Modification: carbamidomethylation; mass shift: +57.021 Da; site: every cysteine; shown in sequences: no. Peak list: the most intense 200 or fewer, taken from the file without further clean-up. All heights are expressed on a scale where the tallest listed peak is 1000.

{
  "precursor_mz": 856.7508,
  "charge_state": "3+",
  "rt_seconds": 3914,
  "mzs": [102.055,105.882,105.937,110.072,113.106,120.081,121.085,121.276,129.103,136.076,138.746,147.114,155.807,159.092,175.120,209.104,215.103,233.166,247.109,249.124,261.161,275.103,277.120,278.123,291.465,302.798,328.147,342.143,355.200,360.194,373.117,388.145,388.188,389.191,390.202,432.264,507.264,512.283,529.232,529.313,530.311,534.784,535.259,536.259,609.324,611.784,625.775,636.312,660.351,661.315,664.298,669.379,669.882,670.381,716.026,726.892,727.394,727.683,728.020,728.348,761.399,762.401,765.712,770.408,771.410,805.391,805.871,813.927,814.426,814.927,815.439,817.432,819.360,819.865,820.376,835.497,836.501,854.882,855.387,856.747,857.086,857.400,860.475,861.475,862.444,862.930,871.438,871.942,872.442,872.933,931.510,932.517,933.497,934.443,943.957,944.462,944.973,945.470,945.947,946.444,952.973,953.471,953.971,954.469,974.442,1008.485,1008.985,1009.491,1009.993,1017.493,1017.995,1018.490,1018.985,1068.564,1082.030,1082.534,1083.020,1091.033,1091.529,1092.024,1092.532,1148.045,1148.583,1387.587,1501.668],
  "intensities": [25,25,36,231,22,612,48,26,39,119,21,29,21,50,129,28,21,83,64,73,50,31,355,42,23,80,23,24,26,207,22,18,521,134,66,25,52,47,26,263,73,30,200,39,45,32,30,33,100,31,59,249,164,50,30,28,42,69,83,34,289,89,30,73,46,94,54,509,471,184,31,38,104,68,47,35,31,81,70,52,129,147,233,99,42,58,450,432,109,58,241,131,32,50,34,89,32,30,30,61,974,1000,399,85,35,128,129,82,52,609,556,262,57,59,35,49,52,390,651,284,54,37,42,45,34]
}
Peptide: [-17.0265]-QYIFEYDSSDRLHAVTMPSVAR (0.99)
Monoisotopic mass: 2567.2115 Da | Precursor error: +7.4 ppm | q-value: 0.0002 | Neutral mass: 2567.231 Da | Residues whose order the peaks leave open: Q1-Y2, S19-A21
Annotation: 953.471 y17++ 13C, 952.973 y17++, 1091.529 y19++ 13C, 120.081 imm(F), 1017.493 y18++, 1017.995 y18++ 13C, 388.188 b3, 813.927 y15++, 814.426 y15++ 13C, 871.438 y16++, 871.942 y16++ 13C, 953.971 y17++ 13C2, 1091.033 y19++, 277.120 internal FE, 761.399 y7, 1092.024 y19++ 13C2, 529.313 y5, 1018.490 y18++ 13C2, 669.379 y12++, 931.510 y9, 860.475 y8, 110.072 imm(H), 360.194 a3, 535.259 b4, 814.927 y15++ 13C2, 669.882 y12++ 13C, 389.191 b3 13C, 932.517 y9 13C, 1008.985 y18-H2O++ 13C, 857.086 precursor+++ 13C, 175.120 y1, 1008.485 y18-H2O++, 136.076 imm(Y), 872.442 y16++ 13C2, 819.360 b13++, 660.351 y6, 861.475 y8 13C, 944.462 y17-NH3++, 762.401 y7 13C, 954.469 y17++ 13C3, 233.166 internal IF-CO, 728.020 y19+++ 13C, 1009.491 y18-H2O++ 13C2, 854.882 b14++, 530.311 y5 13C, 249.124 internal FE-CO, 770.408 y14++, 855.387 b14++ 13C, 727.683 y19+++, 819.865 b13++ 13C, 390.202 internal IFE, 247.109 a2, 946.444 b16-NH3++, 1068.564 y10, 664.298 b5, 862.930 y16-NH3++, 1018.985 y18++ 13C3, 1092.532 y19++ 13C3, 507.264 a4, 856.747 precursor+++, 1009.993 y18-H2O++ 13C3, 670.381 y12++ 13C2, 261.161 internal IF, 1082.534 y19-H2O++ 13C, 121.085 imm(F) 13C, 512.283 y5-NH3, 1387.587 b11, 862.444 y16-H2O++, 727.394 y13++ 13C, 278.123 internal FE 13C, 536.259 b4 13C, 1082.030 y19-H2O++, 943.957 y17-H2O++, 728.348 y19+++ 13C2, 275.103 b2, 945.947 b16-H2O++, 534.784 y10++, 209.104 internal HA, 726.892 y13++, 355.200 internal PSVA, 432.264 y4, 102.055 imm(E)

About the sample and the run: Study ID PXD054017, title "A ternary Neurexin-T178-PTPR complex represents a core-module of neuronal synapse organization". The study covers Mus musculus and Rattus norvegicus. The proteins were cleaved with trypsin. Fragmentation by HCD.